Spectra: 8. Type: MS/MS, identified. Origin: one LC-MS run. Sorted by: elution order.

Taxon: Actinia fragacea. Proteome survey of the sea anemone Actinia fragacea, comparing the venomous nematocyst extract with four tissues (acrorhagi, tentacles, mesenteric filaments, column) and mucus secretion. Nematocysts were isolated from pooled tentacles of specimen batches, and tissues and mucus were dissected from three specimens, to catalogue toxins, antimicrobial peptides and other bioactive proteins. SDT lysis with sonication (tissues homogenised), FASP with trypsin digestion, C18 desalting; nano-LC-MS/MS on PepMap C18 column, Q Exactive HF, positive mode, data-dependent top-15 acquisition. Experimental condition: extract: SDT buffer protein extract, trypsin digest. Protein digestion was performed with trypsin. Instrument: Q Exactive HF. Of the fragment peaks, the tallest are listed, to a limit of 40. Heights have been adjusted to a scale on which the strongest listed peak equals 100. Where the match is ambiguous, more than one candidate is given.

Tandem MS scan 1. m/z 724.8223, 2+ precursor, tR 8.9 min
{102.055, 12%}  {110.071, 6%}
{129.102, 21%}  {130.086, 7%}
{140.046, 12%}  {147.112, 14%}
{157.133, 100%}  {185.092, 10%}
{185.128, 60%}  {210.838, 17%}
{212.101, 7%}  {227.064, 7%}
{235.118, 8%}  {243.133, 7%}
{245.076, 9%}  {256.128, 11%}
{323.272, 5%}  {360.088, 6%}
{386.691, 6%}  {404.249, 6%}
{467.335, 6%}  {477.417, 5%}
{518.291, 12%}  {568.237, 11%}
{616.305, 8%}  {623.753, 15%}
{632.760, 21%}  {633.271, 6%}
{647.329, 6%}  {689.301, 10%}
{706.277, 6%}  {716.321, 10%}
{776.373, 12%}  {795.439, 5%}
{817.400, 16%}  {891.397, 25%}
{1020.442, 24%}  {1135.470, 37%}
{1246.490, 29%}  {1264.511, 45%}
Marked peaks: 102.055 is Imm-E, 129.102 is y1-18, 130.086 is y1-17, 147.112 is y1, 157.133 is a2, 185.128 is b2, 227.064 is int ED-18, 243.133 is int LE, 245.076 is int ED, 404.249 is y3, 518.291 is y4, 568.237 is y9^2, 623.753 is y10-18^2, 632.760 is y10^2, 647.329 is y5, 689.301 is y11^2, 776.373 is y6, 891.397 is y7, 1020.442 is y8, 1135.470 is y9, 1246.490 is y10-18, 1264.511 is y10
Best match: ALEDEDEENKEK
Match probability: 0.99
Order taken from the database: K10-E11

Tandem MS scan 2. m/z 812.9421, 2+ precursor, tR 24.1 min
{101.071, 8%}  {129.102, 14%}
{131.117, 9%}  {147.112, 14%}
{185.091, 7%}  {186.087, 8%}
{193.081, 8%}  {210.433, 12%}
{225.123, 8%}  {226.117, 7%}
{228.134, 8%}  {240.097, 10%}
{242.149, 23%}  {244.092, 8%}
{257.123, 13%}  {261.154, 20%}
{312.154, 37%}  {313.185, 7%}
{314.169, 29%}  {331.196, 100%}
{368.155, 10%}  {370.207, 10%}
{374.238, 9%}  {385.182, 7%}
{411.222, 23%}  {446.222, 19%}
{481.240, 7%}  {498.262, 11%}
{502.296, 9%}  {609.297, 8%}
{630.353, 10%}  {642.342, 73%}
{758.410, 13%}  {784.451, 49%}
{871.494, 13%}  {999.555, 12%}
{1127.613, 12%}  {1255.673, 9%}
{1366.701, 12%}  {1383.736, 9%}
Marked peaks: 101.071 is Imm-Q, 129.102 is y1-18, 147.112 is y1, 225.123 is b2-17, 242.149 is b2, 261.154 is y2, 370.207 is b3, 374.238 is y3, 385.182 is int QQQ, 481.240 is b4-17, 498.262 is b4, 502.296 is y4, 609.297 is b5-17, 630.353 is y5, 758.410 is y6, 871.494 is y7, 999.555 is y8, 1127.613 is y9, 1255.673 is y10, 1366.701 is y11-17, 1383.736 is y11
Best match: LQQQQQLQQQINK
Match probability: 0.99
Order taken from the database: L1-Q2

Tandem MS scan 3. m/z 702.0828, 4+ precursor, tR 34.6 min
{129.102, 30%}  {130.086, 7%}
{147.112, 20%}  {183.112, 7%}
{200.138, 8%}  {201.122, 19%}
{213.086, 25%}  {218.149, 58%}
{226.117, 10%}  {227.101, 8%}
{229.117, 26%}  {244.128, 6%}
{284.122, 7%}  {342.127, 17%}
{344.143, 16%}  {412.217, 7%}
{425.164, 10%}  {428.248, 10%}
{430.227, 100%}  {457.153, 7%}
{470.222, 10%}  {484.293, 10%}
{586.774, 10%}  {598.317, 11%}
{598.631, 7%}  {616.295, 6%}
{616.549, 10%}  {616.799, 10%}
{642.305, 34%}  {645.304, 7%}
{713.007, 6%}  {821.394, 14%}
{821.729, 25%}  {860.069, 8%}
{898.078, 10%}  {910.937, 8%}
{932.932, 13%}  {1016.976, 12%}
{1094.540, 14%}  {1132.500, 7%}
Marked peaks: 129.102 is y1-18, 130.086 is y1-17, 147.112 is y1, 200.138 is y2-18, 201.122 is a2, 213.086 is int DP, 218.149 is y2, 226.117 is int PQ, 227.101 is int PE, 229.117 is b2, 244.128 is int DK, 284.122 is int PDA, 342.127 is int DPE, 344.143 is b3, 412.217 is y4-18, 425.164 is int PDPD, 430.227 is y4, 457.153 is int DDPE, 470.222 is int PEDK, 598.317 is int PEDKK, 616.295 is y21^4, 616.549 is y21^4+i, 616.799 is y21^4+2i, 642.305 is y6, 821.394 is y21^3, 821.729 is y21^3+i, 898.078 is y23^3, 932.932 is y16^2, 1094.540 is y10
Best match: IDDPEDKKPEDWDKPQNIPDPDAK
Match probability: 0.90
Order taken from the database: P4-K8, P9-K14, P15-I18, P19-D20, P21-D22

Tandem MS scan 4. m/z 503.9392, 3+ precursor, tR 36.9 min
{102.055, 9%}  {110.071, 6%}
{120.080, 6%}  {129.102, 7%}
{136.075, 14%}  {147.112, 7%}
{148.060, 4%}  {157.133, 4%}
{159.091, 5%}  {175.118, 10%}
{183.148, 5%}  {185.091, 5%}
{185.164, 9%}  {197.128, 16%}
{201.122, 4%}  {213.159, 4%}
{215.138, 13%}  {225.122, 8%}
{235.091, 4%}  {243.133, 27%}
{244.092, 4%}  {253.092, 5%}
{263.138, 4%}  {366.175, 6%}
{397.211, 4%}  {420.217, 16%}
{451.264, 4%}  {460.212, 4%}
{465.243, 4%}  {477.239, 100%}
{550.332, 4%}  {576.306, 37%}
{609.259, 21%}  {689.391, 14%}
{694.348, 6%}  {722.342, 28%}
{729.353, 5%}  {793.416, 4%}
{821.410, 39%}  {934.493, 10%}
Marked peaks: 102.055 is Imm-E, 110.071 is Imm-H, 175.118 is y1, 185.164 is int IV-28, 213.159 is int IV, 215.138 is int EI-28, 225.122 is int EI-18, 243.133 is int EI, 244.092 is b2, 253.092 is int HD, 366.175 is int IHD, 420.217 is y4, 460.212 is y5-17, 465.243 is int HDIV, 477.239 is y5, 576.306 is y6, 609.259 is b5, 689.391 is y7, 694.348 is a6, 722.342 is b6, 793.416 is a7, 821.410 is b7, 934.493 is b8
Best match: NEIHDIVLVGGSTR
Match probability: 0.99
Order taken from the database: N1-E2, I3-D5, G11-T13

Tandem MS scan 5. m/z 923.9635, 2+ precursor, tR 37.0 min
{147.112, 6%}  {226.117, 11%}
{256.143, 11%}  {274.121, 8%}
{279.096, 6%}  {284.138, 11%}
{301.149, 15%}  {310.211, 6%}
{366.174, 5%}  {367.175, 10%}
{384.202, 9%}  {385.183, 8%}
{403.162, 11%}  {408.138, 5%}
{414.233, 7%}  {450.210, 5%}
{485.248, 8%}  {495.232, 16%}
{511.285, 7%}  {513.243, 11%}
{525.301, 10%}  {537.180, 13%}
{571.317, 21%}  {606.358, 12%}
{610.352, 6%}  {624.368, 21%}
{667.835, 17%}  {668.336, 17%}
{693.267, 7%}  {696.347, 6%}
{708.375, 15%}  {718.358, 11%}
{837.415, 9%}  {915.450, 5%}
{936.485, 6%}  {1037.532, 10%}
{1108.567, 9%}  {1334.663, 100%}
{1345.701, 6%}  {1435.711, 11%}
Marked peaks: 226.117 is b3, 256.143 is int PW-28, 284.138 is int PW, 366.174 is int VEH, 367.175 is int PWT-18, 385.183 is int PWT, 485.248 is a5, 495.232 is b5-18, 513.243 is b5, 571.317 is y5, 667.835 is y12^2, 668.336 is y12^2+i, 708.375 is y6, 718.358 is y13^2, 837.415 is y7, 936.485 is y8, 1037.532 is y9, 1108.567 is y10, 1334.663 is y12, 1435.711 is y13
Best match: AGPWTPEATVEHPEAVR
Match probability: 0.99
Order taken from the database: A1-P3, P6-E7, P13-R17

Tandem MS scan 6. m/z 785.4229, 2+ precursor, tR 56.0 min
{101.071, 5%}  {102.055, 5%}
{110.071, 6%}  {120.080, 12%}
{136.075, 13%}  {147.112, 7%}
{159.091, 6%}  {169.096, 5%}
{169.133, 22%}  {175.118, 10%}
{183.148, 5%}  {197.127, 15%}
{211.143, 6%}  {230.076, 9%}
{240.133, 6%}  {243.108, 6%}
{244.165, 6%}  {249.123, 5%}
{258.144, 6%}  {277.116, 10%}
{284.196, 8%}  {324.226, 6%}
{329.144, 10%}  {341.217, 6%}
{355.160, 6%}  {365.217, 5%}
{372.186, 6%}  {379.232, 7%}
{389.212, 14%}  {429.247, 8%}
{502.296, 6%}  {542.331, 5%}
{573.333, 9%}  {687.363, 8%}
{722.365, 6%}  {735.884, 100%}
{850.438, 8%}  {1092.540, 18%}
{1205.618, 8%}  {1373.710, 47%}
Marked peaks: 101.071 is Imm-Q, 120.080 is Imm-F, 169.096 is int PA, 169.133 is a2, 175.118 is y1, 197.127 is b2, 243.108 is int NQ, 365.217 is b4, 379.232 is int PPAI, 687.363 is y12^2, 735.884 is y13^2, 850.438 is y7, 1092.540 is y9, 1205.618 is y10, 1373.710 is y12
Best match: VPPAINQFAQTLDR
Match probability: 0.90
Order taken from the database: P3-A4, N6-Q7, F8-D13

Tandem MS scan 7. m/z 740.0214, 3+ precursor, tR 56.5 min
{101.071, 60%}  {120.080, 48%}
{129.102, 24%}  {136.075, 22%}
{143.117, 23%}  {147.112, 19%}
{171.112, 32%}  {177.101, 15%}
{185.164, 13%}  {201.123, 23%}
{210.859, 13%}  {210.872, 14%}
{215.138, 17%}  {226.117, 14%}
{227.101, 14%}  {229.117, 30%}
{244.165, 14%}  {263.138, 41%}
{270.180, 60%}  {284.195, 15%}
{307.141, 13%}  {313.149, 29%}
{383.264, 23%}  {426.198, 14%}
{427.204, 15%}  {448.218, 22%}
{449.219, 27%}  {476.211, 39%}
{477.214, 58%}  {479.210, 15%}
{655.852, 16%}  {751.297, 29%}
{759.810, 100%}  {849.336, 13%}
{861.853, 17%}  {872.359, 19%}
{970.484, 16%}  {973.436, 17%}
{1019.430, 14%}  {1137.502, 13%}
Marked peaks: 101.071 is Imm-Q, 120.080 is Imm-F, 129.102 is y1-18, 143.117 is a2, 147.112 is y1, 171.112 is b2, 270.180 is b3, 284.195 is int ILG, 307.141 is y2, 383.264 is b4, 751.297 is y12-17^2, 759.810 is y12^2, 861.853 is y14^2, 872.359 is y7, 1019.430 is y8
Best match: GLVILGFPC(+57.02)NQFGHQENC(+57.02)K
Match probability: 0.99
Order taken from the database: G1-L2, G6-F7, P8-Q11, G13-N17

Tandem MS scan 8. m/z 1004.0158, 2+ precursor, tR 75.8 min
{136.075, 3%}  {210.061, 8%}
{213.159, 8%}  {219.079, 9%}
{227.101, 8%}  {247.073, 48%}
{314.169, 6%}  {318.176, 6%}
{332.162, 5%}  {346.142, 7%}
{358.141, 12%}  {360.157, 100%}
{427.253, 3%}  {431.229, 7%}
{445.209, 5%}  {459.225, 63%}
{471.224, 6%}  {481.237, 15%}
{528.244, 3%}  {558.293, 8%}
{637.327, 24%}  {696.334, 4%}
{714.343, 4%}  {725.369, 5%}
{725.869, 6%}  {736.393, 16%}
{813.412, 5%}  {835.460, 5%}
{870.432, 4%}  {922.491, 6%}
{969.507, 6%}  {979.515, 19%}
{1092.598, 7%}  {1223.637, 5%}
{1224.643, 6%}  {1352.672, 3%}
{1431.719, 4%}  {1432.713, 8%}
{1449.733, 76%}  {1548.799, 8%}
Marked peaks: 136.075 is Imm-Y, 213.159 is int IV, 219.079 is a2, 227.101 is int PE, 247.073 is b2, 318.176 is y3, 332.162 is a3, 358.141 is int PEM, 360.157 is b3, 431.229 is a4, 459.225 is b4, 471.224 is int PEMI, 481.237 is y4, 528.244 is int PEMIG, 558.293 is b5, 637.327 is y6, 725.369 is y14^2, 725.869 is y14^2+i, 736.393 is y7, 835.460 is y8, 922.491 is y9, 979.515 is y10, 1092.598 is y11, 1223.637 is y12, 1224.643 is y12+i, 1352.672 is y13, 1431.719 is y14-18, 1432.713 is y14-17, 1449.733 is y14, 1548.799 is y15
Best match: DMIVVPEMIGSVVGVYNGK
Match probability: 0.99
Order taken from the database: D1-M2, G14-V15, N17-K19